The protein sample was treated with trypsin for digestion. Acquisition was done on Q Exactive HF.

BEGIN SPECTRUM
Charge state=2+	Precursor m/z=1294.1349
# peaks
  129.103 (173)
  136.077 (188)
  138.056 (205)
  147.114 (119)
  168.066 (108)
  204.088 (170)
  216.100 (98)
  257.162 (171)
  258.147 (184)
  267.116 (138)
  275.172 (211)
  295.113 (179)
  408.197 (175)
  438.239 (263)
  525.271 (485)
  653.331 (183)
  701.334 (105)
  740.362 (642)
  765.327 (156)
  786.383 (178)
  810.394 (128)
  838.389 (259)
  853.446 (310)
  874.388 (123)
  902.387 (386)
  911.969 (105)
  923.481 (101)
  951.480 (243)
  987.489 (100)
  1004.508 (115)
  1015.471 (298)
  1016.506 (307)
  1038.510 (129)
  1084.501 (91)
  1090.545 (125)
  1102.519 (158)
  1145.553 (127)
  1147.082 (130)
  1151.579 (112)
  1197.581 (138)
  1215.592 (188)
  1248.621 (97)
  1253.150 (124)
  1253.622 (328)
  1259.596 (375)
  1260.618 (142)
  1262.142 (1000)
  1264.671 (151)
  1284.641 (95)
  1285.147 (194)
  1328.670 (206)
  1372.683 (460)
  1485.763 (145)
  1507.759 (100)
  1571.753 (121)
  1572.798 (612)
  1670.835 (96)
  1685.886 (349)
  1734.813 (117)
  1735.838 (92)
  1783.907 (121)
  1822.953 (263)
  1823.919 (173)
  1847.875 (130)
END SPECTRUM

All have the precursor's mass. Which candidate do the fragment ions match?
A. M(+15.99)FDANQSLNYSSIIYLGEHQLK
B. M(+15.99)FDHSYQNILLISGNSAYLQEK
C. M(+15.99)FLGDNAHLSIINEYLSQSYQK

Option C. Matching the b and y ions to the spectrum gives 3 for A, 3 for B and 30 for C.

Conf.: confident, 99%
Fragment ions:
mz,ion
1262.14,parent-CH4SO++
740.36,y6
1572.80,y13
525.27,y4
1372.68,y11
902.39,b8
1259.60,y10
1685.89,y14
853.45,y7
1016.51,y8
1015.47,b9
438.24,y3
1822.95,y15
838.39,b8-CH4SO
275.17,y2
1328.67,b12
1285.15,parent-H2O++
136.08,imm. Y
1215.59,b11
258.15,y2-NH3
653.33,y5
295.11,b2
786.38,b14++
408.20,b3
129.10,y1-H2O
257.16,y2-H2O
1102.52,b10
765.33,b7
1264.67,b12-CH4SO
1485.76,y12
1197.58,b11-H2O
267.12,a2
1147.08,y20++
1038.51,b10-CH4SO
1145.55,y9
1090.55,y19++
874.39,a8
1571.75,b14
1783.91,b16-CH4SO
147.11,y1
1734.81,b15
1004.51,y17++
911.97,y15++
1507.76,b14-CH4SO
216.10,int. SQ
1670.84,b15-CH4SO
1084.50,b10-H2O